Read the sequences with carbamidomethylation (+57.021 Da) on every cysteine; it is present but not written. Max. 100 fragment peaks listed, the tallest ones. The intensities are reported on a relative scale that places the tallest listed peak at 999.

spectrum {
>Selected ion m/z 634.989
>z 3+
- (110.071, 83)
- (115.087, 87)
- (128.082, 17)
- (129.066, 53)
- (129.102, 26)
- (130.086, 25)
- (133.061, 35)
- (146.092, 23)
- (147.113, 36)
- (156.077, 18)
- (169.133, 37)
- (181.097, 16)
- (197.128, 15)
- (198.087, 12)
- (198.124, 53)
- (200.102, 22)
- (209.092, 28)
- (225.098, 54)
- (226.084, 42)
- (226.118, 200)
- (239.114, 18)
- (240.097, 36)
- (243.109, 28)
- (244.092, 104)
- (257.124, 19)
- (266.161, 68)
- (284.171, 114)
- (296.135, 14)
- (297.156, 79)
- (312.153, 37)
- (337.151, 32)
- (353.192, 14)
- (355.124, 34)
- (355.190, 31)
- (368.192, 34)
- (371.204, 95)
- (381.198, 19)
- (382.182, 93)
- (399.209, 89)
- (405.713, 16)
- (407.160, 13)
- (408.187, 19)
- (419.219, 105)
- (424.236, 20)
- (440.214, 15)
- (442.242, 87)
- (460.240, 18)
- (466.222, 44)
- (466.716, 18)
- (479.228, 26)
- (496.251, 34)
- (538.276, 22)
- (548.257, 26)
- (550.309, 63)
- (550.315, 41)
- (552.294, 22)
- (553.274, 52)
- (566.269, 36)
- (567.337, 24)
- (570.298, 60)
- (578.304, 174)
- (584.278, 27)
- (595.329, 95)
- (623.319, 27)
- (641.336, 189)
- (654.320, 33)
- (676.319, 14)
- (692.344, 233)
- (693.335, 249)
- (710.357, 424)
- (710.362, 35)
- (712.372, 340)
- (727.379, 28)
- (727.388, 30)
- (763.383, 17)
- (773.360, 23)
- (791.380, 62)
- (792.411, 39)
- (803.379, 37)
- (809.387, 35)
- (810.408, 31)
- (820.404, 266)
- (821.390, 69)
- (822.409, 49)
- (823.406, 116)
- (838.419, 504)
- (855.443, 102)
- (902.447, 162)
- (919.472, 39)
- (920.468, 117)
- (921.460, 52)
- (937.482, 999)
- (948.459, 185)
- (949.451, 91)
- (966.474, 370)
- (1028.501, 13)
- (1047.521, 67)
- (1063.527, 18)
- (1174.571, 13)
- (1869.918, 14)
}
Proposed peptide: QNRPVDQQPQAAQASHK
Match confidence: firm
Also possible: n/a
Elemental formula: C78H127N29O27
Explained intensity: 76%
Cleavages seen: 14 of 16
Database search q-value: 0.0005
Marked peaks:
147.113 → y1
284.171 → y2
371.204 → y3
442.242 → y4
570.298 → y5
641.336 → y6
712.372 → y7
937.482 → y9
243.109 → b2
399.209 → b3
595.329 → b5
710.357 → b6
838.419 → b7
966.474 → b8
1063.527 → b9
129.102 → y1-H2O
130.086 → y1-NH3
266.161 → y2-H2O
353.192 → y3-H2O
552.294 → y5-H2O
553.274 → y5-NH3
823.406 → y8-NH3
919.472 → y9-H2O
460.240 → y9-H2O²⁺
225.098 → b2-H2O
226.084 → b2-NH3
381.198 → b3-H2O
382.182 → b3-NH3
578.304 → b5-NH3
692.344 → b6-H2O
693.335 → b6-NH3
820.404 → b7-H2O
821.390 → b7-NH3
948.459 → b8-H2O
949.451 → b8-NH3
567.337 → a5
169.133 → int. PV-CO
197.128 → int. PV
198.124 → int. QP-CO
200.102 → int. QA
226.118 → int. QP
244.092 → int. DQ
257.124 → int. QQ
296.135 → int. ASH
297.156 → int. PQA
312.153 → int. PVD
368.192 → int. PQAA
440.214 → int. PVDQ
496.251 → int. PQAAQ
110.071 → imm. H

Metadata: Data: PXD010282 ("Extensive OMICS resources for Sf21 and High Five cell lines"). Species listed for the study: Spodoptera frugiperda and Trichoplusia ni. Sample conditions: strain: Sf21; material: cells; extract: tryptic peptides, high pH reversed-phase prefractionated; method: MaxQuant Andromeda peak list, HCD FTMS. The peptides come from proteins digested with trypsin. Peaks come from MaxQuant's processed lists, in which most multiply charged fragments are given as 1+.